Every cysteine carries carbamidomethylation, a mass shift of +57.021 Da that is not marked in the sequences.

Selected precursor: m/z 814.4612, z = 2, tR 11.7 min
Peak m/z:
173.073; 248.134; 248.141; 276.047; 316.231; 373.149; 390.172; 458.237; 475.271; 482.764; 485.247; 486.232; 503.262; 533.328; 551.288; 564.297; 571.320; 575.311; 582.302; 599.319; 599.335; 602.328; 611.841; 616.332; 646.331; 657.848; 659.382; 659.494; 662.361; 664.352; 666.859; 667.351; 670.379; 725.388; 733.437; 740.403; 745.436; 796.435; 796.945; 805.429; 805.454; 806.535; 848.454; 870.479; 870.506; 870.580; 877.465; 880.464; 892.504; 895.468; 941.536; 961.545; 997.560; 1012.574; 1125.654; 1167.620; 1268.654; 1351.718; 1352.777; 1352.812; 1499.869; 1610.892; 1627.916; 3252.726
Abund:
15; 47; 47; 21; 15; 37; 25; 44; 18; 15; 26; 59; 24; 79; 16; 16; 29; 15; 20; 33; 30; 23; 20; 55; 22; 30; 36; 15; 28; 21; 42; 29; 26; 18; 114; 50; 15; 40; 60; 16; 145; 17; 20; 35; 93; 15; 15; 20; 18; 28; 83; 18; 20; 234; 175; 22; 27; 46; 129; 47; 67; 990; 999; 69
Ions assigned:
m/z 533.328: y5
m/z 733.437: y7 +SI
m/z 870.506: y8 +H
m/z 941.536: y9 +A
m/z 1012.574: y10 +A
m/z 1125.654: y11 +L
m/z 1352.777: y14 +GGI
m/z 1499.869: y15 +F
m/z 390.172: b4
m/z 503.262: b5 +I
m/z 616.332: b6 +L
m/z 895.468: b9 +AAH
m/z 373.149: b4-NH3
m/z 485.247: b5-H2O
m/z 486.232: b5-NH3
m/z 599.319: b6-NH3
m/z 740.403: b8-H2O
m/z 877.465: b9-H2O
m/z 575.311: b12-NH3^2+
m/z 1351.718: b14-NH3
m/z 248.141: a2
m/z 805.454: precursor-H2O^2+
m/z 1627.916: precursor
Peptide candidates:
#1 QFGGILAAHSIATTLK	0.99
Error: -0.9 ppm | Bonds covered: 9 of 15 | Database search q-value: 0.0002 | Protein's organism: Mus musculus | Neutral mass: 1626.908 Da

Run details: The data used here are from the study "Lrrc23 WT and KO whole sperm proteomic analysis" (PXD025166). The sample was sourced from Mus musculus. Experimental condition: material: sperm; genotype: wild type; extract: urea lysate, trypsin digest. The proteins were cleaved with trypsin. Acquisition instrument: timsTOF Pro.